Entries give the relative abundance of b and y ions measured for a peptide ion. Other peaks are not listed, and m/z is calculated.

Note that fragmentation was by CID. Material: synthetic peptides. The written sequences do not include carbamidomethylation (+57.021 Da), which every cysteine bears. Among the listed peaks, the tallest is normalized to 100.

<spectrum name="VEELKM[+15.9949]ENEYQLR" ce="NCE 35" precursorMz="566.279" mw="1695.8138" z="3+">
<mz>175.119 229.118 288.203 290.166 300.174 354.687 358.161 373.691 411.709 416.262 438.213 471.245 476.230 495.234 549.748 559.755 579.325 599.340 613.795 641.287 670.337 705.316 708.367 734.859 746.375 761.858 799.380 822.410 875.418 951.453 989.461 1098.488 1118.503 1226.583 1281.567</mz>
<h>1 14 2 1 1 1 4 1 1 5 2 3 1 4 1 4 12 1 11 1 16 1 5 100 1 1 17 1 1 1 1 1 1 1 1</h>
<ion>"y1" "b2" "y2" "y4++" "b5++" "y5++" "b3" "b6++" "y6++" "y3" "b7++" "b4" "y7++" "b8++" "y8++" "b9++" "y4" "b5" "y9++" "b10++" "y10++" "b11++" "y5" "y11++" "b6" "b12++" "y12++" "y6" "b7" "y7" "b8" "y8" "b9" "y9" "b10"</ion>
</spectrum>

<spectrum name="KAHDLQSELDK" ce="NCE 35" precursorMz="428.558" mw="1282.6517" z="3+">
<mz>147.113 169.103 200.139 226.616 262.140 283.158 296.153 337.198 347.188 360.182 375.224 390.704 416.724 452.225 455.225 474.238 504.266 511.767 542.767 565.309 569.280 578.286 591.298 693.368 719.357 780.400 832.441 909.442 947.468</mz>
<h>9 1 2 12 4 42 8 6 35 14 19 17 63 35 13 2 16 6 6 11 45 22 100 4 41 1 4 1 1</h>
<ion>"y1" "b3++" "b2" "b4++" "y2" "b5++" "y5++" "b3" "b6++" "y6++" "y3" "b7++" "y7++" "b4" "b8++" "y8++" "y4" "b9++" "y9++" "b5" "b10++" "y10++" "y5" "b6" "y6" "b7" "y7" "b8" "y8"</ion>
</spectrum>

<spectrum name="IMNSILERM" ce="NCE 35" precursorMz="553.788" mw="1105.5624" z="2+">
<mz>245.132 274.647 306.159 331.189 359.175 431.726 435.202 446.207 479.263 497.246 548.286 559.291 661.370 672.375 748.402 801.417 862.445 957.519 993.486</mz>
<h>24 1 24 1 12 7 36 15 51 25 98 3 23 13 25 6 100 14 9</h>
<ion>"b2" "y4++" "y2" "y5++" "b3" "y7++" "y3" "b4" "b8++" "y8++" "y4" "b5" "y5" "b6" "y6" "b7" "y7" "b8" "y8"</ion>
</spectrum>

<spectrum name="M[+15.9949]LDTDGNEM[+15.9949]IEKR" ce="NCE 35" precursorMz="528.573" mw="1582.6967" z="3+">
<mz>152.111 175.119 261.127 273.174 303.214 346.692 376.154 411.213 432.257 468.234 477.201 496.745 545.341 554.259 592.228 604.782 649.250 662.296 692.376 718.838 763.293 821.419 892.335 992.483 1039.371 1107.510 1152.455 1281.497</mz>
<h>1 1 7 1 7 2 5 1 1 1 2 22 1 10 2 24 1 100 1 14 1 1 1 1 1 1 1 1</h>
<ion>"y2++" "y1" "b2" "y4++" "y2" "y5++" "b3" "y6++" "y3" "y7++" "b4" "y8++" "y4" "y9++" "b5" "y10++" "b6" "y11++" "y5" "y12++" "b7" "y6" "b8" "y8" "b9" "y9" "b10" "b11"</ion>
</spectrum>

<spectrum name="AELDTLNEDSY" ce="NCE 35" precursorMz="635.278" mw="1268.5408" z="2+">
<mz>182.081 201.087 269.113 314.171 384.140 429.198 513.183 530.246 627.226 643.330 740.310 757.373 841.357 886.415 956.384 1001.442 1069.468 1088.474 1198.511</mz>
<h>11 9 15 15 16 32 26 85 100 43 22 35 34 22 18 20 6 91 1</h>
<ion>"y1" "b2" "y2" "b3" "y3" "b4" "y4" "b5" "y5" "b6" "y6" "b7" "y7" "b8" "y8" "b9" "y9" "b10" "y10"</ion>
</spectrum>

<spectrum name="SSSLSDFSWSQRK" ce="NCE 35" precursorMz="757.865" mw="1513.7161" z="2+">
<mz>262.103 303.214 375.187 396.212 431.272 462.219 469.746 518.305 527.259 570.775 577.246 627.317 670.833 684.813 704.384 714.349 724.315 791.416 811.347 938.484 997.426 1053.511 1084.458 1140.543 1212.517 1253.627 1340.659 1368.618 1427.691</mz>
<h>2 7 4 1 6 4 10 38 4 20 13 25 56 2 34 14 7 52 4 100 1 37 1 57 2 5 4 9 1</h>
<ion>"b3" "y2" "b4" "y6++" "y3" "b5" "y7++" "y4" "y8++" "y9++" "b6" "y10++" "y11++" "b12++" "y5" "y12++" "b7" "y6" "b8" "y7" "b9" "y8" "b10" "y9" "b11" "y10" "y11" "b12" "y12"</ion>
</spectrum>

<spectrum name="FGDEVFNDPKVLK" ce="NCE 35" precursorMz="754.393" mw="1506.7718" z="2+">
<mz>260.197 320.124 350.224 359.265 407.245 449.167 480.779 487.360 530.313 548.235 575.264 584.413 594.835 624.798 652.348 680.859 681.340 695.304 699.440 809.346 813.483 924.373 960.551 1021.426 1059.620 1149.521 1188.662 1248.589 1303.689 1360.711 1361.674</mz>
<h>4 9 1 5 1 9 1 1 7 13 1 100 15 1 11 6 7 6 12 3 28 52 88 1 22 3 3 12 1 1 14</h>
<ion>"y2" "b3" "y6++" "y3" "y7++" "b4" "y8++" "y4" "y9++" "b5" "b10++" "y5" "y10++" "b11++" "y11++" "y12++" "b12++" "b6" "y6" "b7" "y7" "b8" "y8" "b9" "y9" "b10" "y10" "b11" "y11" "y12" "b12"</ion>
</spectrum>

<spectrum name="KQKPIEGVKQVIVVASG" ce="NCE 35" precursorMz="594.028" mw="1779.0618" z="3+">
<mz>234.108 257.161 298.200 333.177 362.721 385.256 432.245 440.766 500.314 545.329 618.377 644.398 674.919 698.414 724.435 724.453 762.461 772.456 773.988 781.457 809.506 826.491 880.525 900.551 999.620 1008.620 1056.641 1185.684 1348.831</mz>
<h>5 1 1 4 1 1 4 7 2 12 6 1 17 1 31 31 1 1 100 1 83 4 36 1 1 1 1 1 1</h>
<ion>"y3" "b2" "b5++" "y4" "b6++" "b3" "y5" "b8++" "y10++" "y6" "b11++" "y7" "b12++" "y14++" "b6" "b13++" "y15++" "y8" "b14++" "b7" "b15++" "y16++" "b8" "y9" "y10" "b9" "y11" "y12" "b12"</ion>
</spectrum>

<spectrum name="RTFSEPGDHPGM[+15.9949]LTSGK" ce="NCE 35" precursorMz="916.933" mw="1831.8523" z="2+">
<mz>258.156 291.166 392.214 405.224 472.237 492.257 505.298 514.233 558.261 591.270 621.299 652.333 664.788 671.309 709.355 718.352 721.330 775.373 788.359 806.408 815.370 843.881 890.400 943.467 1027.459 1058.494 1115.515 1124.512 1181.533 1212.568 1328.569 1341.610 1428.642 1441.653 1542.701 1575.711</mz>
<h>1 1 2 1 1 2 3 1 1 1 31 2 3 1 7 2 4 3 5 30 4 9 100 39 42 1 1 1 1 20 2 1 1 2 1 1</h>
<ion>"b2" "y3" "y4" "b3" "y9++" "b4" "y5" "b9++" "y11++" "b11++" "b5" "y6" "b12++" "y13++" "y7" "b6" "b13++" "b7" "y15++" "y8" "b15++" "b16++" "b8" "y9" "b9" "y10" "y11" "b10" "b11" "y12" "b12" "y13" "y14" "b13" "b14" "y15"</ion>
</spectrum>

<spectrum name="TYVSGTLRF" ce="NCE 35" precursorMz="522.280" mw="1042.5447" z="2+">
<mz>166.086 265.118 297.174 322.187 364.187 390.224 435.271 439.740 451.219 471.756 508.240 536.319 593.341 609.288 680.373 722.372 779.441 878.473 942.504</mz>
<h>3 61 1 5 30 5 5 34 10 2 2 6 26 2 79 1 100 12 1</h>
<ion>"y1" "b2" "y5++" "y2" "b3" "y7++" "y3" "b8++" "b4" "y8++" "b5" "y4" "y5" "b6" "y6" "b7" "y7" "b8" "y8"</ion>
</spectrum>

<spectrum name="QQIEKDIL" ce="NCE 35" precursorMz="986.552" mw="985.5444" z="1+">
<mz>360.213 370.208 488.308 499.251 617.350 627.346 730.435 742.373 855.457 858.493</mz>
<h>1 2 16 5 14 6 10 18 100 1</h>
<ion>"y3" "b3" "y4" "b4" "y5" "b5" "y6" "b6" "b7" "y7"</ion>
</spectrum>

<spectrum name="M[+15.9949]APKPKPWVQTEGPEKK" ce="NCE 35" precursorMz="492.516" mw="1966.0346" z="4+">
<mz>138.108 147.113 167.773 186.780 219.080 251.155 256.148 263.476 271.144 275.208 279.666 306.163 316.133 318.174 335.191 339.185 344.187 393.883 394.711 401.212 404.250 427.566 433.563 444.228 458.740 470.580 476.757 501.303 508.275 508.612 526.292 541.280 551.310 558.325 564.952 583.661 590.321 601.314 607.340 607.650 640.845 649.841 669.375 687.367 705.366 713.888 733.877 762.414 766.428 782.403 788.415 826.462 846.924 916.473 1015.542 1051.576 1179.634 1201.621 1280.682 1298.674</mz>
<h>1 1 1 1 4 2 1 1 2 5 21 1 1 1 2 1 1 2 3 1 1 4 12 2 5 2 100 5 2 2 2 1 1 24 1 37 6 2 5 5 9 9 4 3 12 1 5 15 1 1 3 1 10 1 1 1 1 1 1 1</h>
<ion>"y2++" "y1" "y4+++" "y5+++" "b2" "y4++" "b7+++" "y7+++" "b5++" "y2" "y5++" "y8+++" "b3" "b8+++" "b6++" "y9+++" "y6++" "b10+++" "y7++" "y10+++" "y3" "b11+++" "y11+++" "b4" "y8++" "b12+++" "b8++" "y4" "y9++" "y13+++" "b9++" "b5" "y14+++" "y5" "b15+++" "y15+++" "b10++" "y10++" "y16+++" "b16+++" "b11++" "y11++" "b6" "y6" "b12++" "y12++" "b13++" "y13++" "b7" "b14++" "y7" "y14++" "b15++" "y8" "y9" "b9" "b10" "y10" "b11" "y11"</ion>
</spectrum>

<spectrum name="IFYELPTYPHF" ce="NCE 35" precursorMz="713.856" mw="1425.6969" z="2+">
<mz>261.160 303.145 332.658 381.184 400.198 424.223 437.727 502.248 553.266 563.261 583.779 631.316 657.314 664.309 666.350 761.362 763.403 864.450 874.446 1003.488 1027.514 1124.566 1166.552 1261.625 1313.620</mz>
<h>6 2 1 1 8 5 1 1 24 3 6 3 3 3 36 100 2 2 18 9 5 1 18 1 1</h>
<ion>"b2" "y2" "y5++" "y6++" "y3" "b3" "y7++" "y8++" "b4" "y4" "y9++" "b10++" "y10++" "y5" "b5" "y6" "b6" "b7" "y7" "y8" "b8" "b9" "y9" "b10" "y10"</ion>
</spectrum>